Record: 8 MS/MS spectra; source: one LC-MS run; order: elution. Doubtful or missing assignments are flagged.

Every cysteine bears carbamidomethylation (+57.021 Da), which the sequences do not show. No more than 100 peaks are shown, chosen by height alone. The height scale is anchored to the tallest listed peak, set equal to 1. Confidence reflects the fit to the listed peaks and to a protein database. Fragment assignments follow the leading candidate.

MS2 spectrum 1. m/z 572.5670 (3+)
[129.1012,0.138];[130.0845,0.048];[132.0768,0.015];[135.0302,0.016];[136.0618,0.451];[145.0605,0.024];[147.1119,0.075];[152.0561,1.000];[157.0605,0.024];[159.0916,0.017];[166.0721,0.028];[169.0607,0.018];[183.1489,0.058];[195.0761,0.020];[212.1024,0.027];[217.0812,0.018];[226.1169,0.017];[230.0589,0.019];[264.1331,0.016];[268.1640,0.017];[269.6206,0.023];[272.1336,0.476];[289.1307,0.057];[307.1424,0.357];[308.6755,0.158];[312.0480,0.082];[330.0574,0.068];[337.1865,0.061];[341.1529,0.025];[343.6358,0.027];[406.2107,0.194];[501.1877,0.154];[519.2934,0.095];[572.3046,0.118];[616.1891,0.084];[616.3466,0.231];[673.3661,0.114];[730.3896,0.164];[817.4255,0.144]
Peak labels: 272.1336 b(2) | 307.1424 y(2) | 616.3466 y(5) | 406.2107 y(3) | 730.3896 y(7) | 308.6755 y(5)^2 | 501.1877 b(4)-98 | 817.4255 y(8) | 129.1012 y(1)-18 | 673.3661 y(6) | 519.2934 y(4) | 147.1119 y(1) | 337.1865 y(6)^2 | 289.1307 y(2)-18 | 130.0845 y(1)-17 | 343.6358 b(6)-98^2 | 212.1024 int GGP | 341.1529 b(3)-98 | 145.0605 int SG | 268.1640 int GPL
Proposed sequence: RDS(ph)CQGDSGGPLVCK (prob. 99%)
Modified residues: phosphorylation on S3

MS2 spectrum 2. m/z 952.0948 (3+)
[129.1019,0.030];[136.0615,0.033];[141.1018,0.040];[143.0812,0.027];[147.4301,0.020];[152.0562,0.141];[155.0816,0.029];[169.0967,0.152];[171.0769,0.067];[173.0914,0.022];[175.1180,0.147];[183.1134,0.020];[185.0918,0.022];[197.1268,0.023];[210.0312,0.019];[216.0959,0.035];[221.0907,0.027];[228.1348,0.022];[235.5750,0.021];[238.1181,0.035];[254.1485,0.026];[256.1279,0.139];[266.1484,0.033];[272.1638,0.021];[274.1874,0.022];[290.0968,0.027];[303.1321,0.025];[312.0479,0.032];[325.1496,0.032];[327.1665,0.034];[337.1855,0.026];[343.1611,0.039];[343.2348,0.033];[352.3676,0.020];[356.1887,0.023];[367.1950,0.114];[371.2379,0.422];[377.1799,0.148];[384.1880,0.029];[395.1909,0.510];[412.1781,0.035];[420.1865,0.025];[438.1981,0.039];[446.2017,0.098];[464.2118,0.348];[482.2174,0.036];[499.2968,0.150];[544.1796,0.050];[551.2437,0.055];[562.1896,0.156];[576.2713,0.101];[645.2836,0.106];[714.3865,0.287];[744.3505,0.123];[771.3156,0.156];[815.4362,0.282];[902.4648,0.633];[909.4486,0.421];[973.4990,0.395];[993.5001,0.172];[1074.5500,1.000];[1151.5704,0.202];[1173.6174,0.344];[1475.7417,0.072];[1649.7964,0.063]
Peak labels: 1074.5500 y(10) | 902.4648 y(8) | 395.1909 b(4)-98 | 371.2379 y(3) | 909.4486 y(18)^2 | 973.4990 y(9) | 1173.6174 y(11) | 714.3865 y(6) | 815.4362 y(7) | 993.5001 y(20)^2 | 562.1896 b(5)-18 | 771.3156 b(8)-98 | 169.0967 int PA | 499.2968 y(4) | 175.1180 y(1) | 256.1279 int SPA | 1475.7417 y(14) | 1649.7964 y(16) | 141.1018 int PA-28 | 343.1611 int PASS | 482.2174 b(5)-98 | 216.0959 int SQ | 238.1181 int SPA-18 | 327.1665 int APAS | 266.1484 int PAP | 155.0816 int TA-18 | 290.0968 int SSD | 337.1855 int PAPA | 197.1268 a(2) | 185.0918 int SP | 173.0914 int TA | 274.1874 y(2) | 228.1348 int QV
Proposed sequence: (pyro)-QLS(ph)TSSDSPAPASSSSQVTASTSQQPVR (prob. 50%); or (pyro)-QLSTSSDS(ph)PAPASSSSQVTASTSQQPVR (prob. 25%); or (pyro)-QLST(ph)SSDSPAPASSSSQVTASTSQQPVR (prob. 10%); or (pyro)-QLSTS(ph)SDSPAPASSSSQVTASTSQQPVR (prob. 5%)
Positional isomers that this scan does not fully resolve.
Organism: Homo sapiens

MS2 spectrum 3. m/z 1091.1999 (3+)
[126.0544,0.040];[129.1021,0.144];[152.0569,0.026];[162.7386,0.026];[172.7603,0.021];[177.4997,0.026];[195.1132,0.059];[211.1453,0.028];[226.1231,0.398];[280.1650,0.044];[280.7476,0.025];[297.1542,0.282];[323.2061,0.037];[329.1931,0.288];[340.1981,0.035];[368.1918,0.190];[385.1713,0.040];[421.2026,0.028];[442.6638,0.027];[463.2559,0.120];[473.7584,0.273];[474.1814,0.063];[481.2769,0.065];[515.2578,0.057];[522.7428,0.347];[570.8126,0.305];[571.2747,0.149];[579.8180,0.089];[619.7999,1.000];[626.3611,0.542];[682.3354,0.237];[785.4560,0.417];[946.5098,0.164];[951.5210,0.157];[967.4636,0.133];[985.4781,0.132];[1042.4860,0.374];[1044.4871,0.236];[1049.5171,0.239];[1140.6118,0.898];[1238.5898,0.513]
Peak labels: 619.7999 y(12)^2 | 1140.6118 y(12)-98 | 626.3611 y(6) | 1238.5898 y(12) | 522.7428 y(10)^2 | 570.8126 y(12)-98^2 | 329.1931 y(3) | 297.1542 int AQP | 473.7584 y(10)-98^2 | 1044.4871 y(10) | 368.1918 int AAQP | 946.5098 y(10)-98 | 571.2747 y(11)^2 | 967.4636 b(10)-18 | 985.4781 b(10) | 481.2769 int PLAAQ | 195.1132 int PP | 385.1713 int PSAE | 211.1453 int PL
Proposed sequence: TVCGSPLAAQPSPSAELPQAAPPPPGS(ph)PSLPGR (prob. 60%)

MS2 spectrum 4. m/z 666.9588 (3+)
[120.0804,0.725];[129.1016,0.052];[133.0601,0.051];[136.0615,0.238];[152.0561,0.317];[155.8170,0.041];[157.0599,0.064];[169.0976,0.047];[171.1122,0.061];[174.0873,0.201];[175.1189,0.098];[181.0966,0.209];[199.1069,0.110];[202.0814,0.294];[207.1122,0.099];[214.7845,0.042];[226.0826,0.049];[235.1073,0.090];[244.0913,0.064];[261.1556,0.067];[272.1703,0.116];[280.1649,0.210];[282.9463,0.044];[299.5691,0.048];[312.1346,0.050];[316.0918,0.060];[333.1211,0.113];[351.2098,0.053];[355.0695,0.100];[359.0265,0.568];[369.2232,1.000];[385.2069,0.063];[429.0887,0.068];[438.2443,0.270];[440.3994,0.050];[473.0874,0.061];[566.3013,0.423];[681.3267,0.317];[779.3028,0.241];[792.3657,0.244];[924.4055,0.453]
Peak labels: 369.2232 y(3) | 120.0804 Imm-F | 924.4055 y(8)-98 | 566.3013 y(5)-98 | 681.3267 y(6)-98 | 202.0814 b(2) | 438.2443 y(4)-98 | 779.3028 y(6) | 181.0966 int PT-18 | 174.0873 a(2) | 272.1703 y(2) | 333.1211 b(3) | 199.1069 int PT | 207.1122 int SF-28 | 175.1189 y(1) | 235.1073 int SF | 244.0913 int DQ | 385.2069 int PTVS | 171.1122 int PT-28 | 316.0918 b(3)-17 | 351.2098 y(3)-18
Proposed sequence: NSMPTVSFLDQDQS(ph)PPR (prob. 99%)
Modified residues: phosphorylation on S14
Organism: Homo sapiens

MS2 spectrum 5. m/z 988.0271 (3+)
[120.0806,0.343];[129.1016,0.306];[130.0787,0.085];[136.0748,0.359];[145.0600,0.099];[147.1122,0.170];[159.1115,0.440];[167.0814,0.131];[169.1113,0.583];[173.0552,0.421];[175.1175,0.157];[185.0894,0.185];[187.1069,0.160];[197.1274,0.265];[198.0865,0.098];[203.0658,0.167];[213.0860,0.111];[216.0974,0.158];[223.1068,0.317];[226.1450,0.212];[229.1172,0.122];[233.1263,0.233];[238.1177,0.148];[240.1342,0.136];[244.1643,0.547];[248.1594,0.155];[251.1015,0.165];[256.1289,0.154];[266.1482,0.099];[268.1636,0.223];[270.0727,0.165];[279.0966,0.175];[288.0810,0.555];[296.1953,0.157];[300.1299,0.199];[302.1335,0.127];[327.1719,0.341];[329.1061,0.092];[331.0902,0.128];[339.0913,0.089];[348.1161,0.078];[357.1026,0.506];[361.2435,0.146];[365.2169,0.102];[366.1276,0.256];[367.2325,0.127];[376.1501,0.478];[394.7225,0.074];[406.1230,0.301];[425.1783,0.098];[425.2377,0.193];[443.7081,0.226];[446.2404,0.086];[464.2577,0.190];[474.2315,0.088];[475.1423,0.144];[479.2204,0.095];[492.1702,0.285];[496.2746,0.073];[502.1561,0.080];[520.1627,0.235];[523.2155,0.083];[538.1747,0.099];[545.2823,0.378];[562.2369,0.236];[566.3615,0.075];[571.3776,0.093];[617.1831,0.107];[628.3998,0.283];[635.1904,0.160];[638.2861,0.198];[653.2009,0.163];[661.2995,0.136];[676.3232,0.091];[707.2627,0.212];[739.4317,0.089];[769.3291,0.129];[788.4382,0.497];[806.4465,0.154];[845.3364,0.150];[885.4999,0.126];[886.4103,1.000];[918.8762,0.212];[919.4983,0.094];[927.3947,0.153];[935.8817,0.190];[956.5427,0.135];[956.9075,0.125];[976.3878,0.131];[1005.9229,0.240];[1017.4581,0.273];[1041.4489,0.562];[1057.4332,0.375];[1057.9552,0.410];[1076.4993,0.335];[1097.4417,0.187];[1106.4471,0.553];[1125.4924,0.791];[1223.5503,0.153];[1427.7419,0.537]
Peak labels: 886.4103 y(7) | 288.0810 b(3) | 1106.4471 y(18)-98^2 | 244.1643 y(2) | 357.1026 b(4)-18 | 788.4382 y(7)-98 | 376.1501 int YDP | 173.0552 b(2) | 136.0748 Imm-Y | 120.0806 Imm-F | 129.1016 y(1)-18 | 1017.4581 y(8) | 366.1276 int DSY | 562.2369 y(4) | 520.1627 b(5)-18 | 443.7081 y(7)^2 | 918.8762 y(15)-98^2 | 464.2577 y(4)-98 | 147.1122 y(1) | 270.0727 b(3)-18 | 653.2009 b(6) | 635.1904 b(6)-18 | 845.3364 y(14)-98^2 | 661.2995 y(5) | 976.3878 y(16)-98^2 | 145.0600 a(2) | 538.1747 b(5) | 425.1783 y(3) | 523.2155 int PYDF | 348.1161 int DSY-18 | 394.7225 y(7)-98^2
Proposed sequence: DGDSYDPYDFS(ph)DTEEEMPQVHT(ph)PK (prob. 65%); or DGDSYDPYDFSDT(ph)EEEMPQVHT(ph)PK (prob. 35%)
Positional isomers that this scan does not fully resolve.
Organism: Homo sapiens

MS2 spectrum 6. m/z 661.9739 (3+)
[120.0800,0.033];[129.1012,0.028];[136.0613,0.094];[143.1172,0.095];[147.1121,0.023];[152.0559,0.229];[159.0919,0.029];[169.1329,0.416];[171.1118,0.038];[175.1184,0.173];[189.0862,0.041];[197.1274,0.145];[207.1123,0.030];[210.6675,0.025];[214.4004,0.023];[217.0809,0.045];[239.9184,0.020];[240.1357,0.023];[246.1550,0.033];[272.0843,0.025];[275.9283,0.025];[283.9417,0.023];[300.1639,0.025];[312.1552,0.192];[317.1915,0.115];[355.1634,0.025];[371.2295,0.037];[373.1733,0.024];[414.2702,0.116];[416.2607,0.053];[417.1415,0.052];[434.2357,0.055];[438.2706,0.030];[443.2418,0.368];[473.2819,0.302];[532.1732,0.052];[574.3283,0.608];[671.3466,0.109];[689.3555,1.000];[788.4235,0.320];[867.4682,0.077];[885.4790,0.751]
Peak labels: 689.3555 y(7) | 885.4790 y(9) | 574.3283 y(6) | 169.1329 int VP-28 | 443.2418 y(9)^2 | 788.4235 y(8) | 473.2819 y(5) | 312.1552 int DVP | 175.1184 y(1) | 197.1274 int VP | 317.1915 y(3) | 671.3466 y(7)-18 | 143.1172 a(2) | 867.4682 y(9)-18 | 434.2357 y(9)-18^2 | 416.2607 y(4) | 217.0809 int TD | 189.0862 int TD-28 | 171.1118 b(2) | 371.2295 b(4) | 246.1550 y(2) | 300.1639 y(3)-17 | 373.1733 int VDTG
Proposed sequence: GLLSDS(ph)MTDVPVDTGVAAR (prob. 60%); or GLLSDSMT(ph)DVPVDTGVAAR (prob. 30%); or GLLS(ph)DSMTDVPVDTGVAAR (prob. 10%)
Positional isomers that this scan does not fully resolve.
Organism: Homo sapiens

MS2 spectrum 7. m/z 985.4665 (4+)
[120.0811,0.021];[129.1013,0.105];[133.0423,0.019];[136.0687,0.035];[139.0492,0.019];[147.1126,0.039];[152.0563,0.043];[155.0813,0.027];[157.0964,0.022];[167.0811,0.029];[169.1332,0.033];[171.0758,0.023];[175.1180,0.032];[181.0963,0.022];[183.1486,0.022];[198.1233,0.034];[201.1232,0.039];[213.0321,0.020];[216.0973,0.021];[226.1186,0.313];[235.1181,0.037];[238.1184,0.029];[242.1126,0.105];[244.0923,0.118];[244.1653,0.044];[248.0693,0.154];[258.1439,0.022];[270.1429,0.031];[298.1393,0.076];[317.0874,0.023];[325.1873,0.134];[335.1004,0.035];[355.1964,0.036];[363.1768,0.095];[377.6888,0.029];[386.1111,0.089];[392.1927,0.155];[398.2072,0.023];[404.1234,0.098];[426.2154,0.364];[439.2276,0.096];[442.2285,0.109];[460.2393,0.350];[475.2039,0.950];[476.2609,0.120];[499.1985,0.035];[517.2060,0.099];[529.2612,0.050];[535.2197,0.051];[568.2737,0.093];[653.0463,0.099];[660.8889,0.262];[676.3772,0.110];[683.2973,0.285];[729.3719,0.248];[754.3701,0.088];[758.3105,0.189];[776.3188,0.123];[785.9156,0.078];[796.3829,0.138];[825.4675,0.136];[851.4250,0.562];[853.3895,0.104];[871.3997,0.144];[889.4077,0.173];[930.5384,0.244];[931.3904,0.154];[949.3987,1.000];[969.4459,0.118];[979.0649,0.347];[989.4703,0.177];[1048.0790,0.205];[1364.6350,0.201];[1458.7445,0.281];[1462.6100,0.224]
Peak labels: 949.3987 y(8) | 475.2039 y(8)^2 | 851.4250 y(8)-98 | 426.2154 y(8)-98^2 | 460.2393 y(4) | 226.1186 int PQ | 683.2973 int PQVNED | 1462.6100 y(13) | 1364.6350 y(13)-98 | 889.4077 b(9)-18 | 248.0693 b(2) | 931.3904 y(8)-18 | 325.1873 int PQV | 776.3188 b(8)-18 | 476.2609 int LPHQ | 244.0923 int NE | 969.4459 y(17)^2 | 442.2285 y(4)-18 | 129.1013 y(1)-18 | 517.2060 b(5)-18 | 404.1234 b(4)-18 | 439.2276 int PQVN | 363.1768 int PHQ | 568.2737 int PQVNE | 754.3701 y(7)-98 | 298.1393 int PEA | 535.2197 b(5) | 529.2612 y(5)-98 | 147.1126 y(1) | 201.1232 int SI | 235.1181 int PH | 335.1004 b(3) | 198.1233 int PQ-28 | 377.6888 y(7)-98^2 | 317.0874 b(3)-18 | 258.1439 y(2)-18 | 216.0973 int NE-28 | 133.0423 Imm-C(cam)
Proposed sequence: SCSSISTALPQVNEDLVSLPHQLPEASEPPQS(ph)PSEK (prob. 90%)
Modified residues: phosphorylation on S32
Organism: Homo sapiens

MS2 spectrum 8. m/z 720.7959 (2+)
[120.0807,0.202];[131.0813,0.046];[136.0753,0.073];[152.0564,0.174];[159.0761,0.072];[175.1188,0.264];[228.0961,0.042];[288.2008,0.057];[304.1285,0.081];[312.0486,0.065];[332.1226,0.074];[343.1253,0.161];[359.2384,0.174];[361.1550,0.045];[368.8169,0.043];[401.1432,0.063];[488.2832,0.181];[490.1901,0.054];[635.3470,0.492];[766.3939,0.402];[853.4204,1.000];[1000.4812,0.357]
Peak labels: 853.4204 y(7) | 635.3470 y(5) | 766.3939 y(6) | 1000.4812 y(8) | 175.1188 y(1) | 120.0807 Imm-F | 488.2832 y(4) | 359.2384 y(3) | 343.1253 b(4)-98 | 159.0761 b(2) | 288.2008 y(2) | 490.1901 b(5)-98 | 131.0813 a(2) | 228.0961 b(3)-98
Proposed sequence: TGS(ph)DFSMFEALR (prob. 90%); or T(ph)GSDFSMFEALR (prob. 10%)
Positional isomers that this scan does not fully resolve.
Modified residues: phosphorylation on S3
Organism: Homo sapiens

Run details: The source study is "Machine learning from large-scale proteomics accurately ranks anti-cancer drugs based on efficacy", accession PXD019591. Source species: Homo sapiens. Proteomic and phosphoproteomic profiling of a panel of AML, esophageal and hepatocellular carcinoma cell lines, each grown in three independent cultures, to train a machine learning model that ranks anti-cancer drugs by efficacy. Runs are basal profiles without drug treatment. The sample: material: cancer cell line. Peptides were produced with trypsin as the protease. Acquisition was done on Q Exactive Plus.